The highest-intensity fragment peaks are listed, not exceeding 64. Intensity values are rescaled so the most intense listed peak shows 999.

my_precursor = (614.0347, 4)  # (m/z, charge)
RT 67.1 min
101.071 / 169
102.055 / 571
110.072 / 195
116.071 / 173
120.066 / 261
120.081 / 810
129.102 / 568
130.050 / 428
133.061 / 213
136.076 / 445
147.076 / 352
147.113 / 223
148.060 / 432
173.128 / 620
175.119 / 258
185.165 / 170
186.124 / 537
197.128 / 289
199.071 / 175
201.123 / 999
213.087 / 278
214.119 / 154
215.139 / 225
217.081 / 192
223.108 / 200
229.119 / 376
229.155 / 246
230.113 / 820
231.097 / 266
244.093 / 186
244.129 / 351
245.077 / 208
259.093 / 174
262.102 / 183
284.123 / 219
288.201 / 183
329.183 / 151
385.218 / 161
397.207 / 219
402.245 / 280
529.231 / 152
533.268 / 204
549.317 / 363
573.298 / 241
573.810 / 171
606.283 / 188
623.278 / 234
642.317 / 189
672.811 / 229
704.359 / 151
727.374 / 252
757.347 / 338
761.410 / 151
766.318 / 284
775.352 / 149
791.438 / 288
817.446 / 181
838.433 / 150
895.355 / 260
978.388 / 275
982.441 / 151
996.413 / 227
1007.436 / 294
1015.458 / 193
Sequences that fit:
#1 M[Oxidation]RAEFDETLVTGNDMIDSQHK - 0.90
Mods: oxidation on M1
Precursor error: +4.0 ppm
Share of listed intensity explained: 24%
Cleavages seen: 7 of 20
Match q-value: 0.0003
Species: Blautia producta
Neutral mass: 2452.110 Da
Order not fixed by the main ion series: M1-D6, T11-M15, I16-H20
Explained peaks:
- Q immonium, 101.071
- E immonium, 102.055
- H immonium, 110.072
- F immonium, 120.081
- y1-H2O, 129.102
- y1, 147.113
- y11(2+), 623.278
- y12(2+), 672.811
- y6, 727.374
- b6, 766.318
- b7, 895.355
- b8-H2O, 978.388
- b8, 996.413

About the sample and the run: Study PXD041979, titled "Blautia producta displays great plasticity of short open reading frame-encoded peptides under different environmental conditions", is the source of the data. Source organism: Blautia producta ATCC 27340 = DSM 2950. The sample: strain: DSM 2950; genome: CP039126; material: cells; time: exponential phase; medium: YCFA; extract: low-molecular-weight fraction, basic depletion (ACN/TEAB). Proteolysis: trypsin. Peptides were fragmented with HCD.